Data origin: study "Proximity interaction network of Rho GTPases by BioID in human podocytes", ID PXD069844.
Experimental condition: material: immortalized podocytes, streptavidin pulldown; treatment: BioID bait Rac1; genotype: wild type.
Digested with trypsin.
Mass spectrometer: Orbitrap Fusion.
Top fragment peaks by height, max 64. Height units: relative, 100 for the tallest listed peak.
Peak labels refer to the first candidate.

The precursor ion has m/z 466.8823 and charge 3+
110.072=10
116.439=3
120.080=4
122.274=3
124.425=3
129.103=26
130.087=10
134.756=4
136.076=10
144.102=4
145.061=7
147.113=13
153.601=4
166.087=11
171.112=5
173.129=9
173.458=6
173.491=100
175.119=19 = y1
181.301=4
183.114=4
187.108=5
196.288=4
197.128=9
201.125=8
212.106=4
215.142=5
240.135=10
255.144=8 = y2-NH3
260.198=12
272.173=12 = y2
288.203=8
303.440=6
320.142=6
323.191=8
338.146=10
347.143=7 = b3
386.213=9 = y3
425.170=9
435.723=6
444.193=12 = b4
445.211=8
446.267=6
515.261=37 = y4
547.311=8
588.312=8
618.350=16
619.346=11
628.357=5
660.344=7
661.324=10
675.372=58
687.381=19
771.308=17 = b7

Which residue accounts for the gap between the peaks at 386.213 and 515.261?
The gap amounts to 129.048; the matching residue is glutamate (E) at residue mass 129.043.

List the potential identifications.
KGC[+58.0055]PPDDIENPR, secure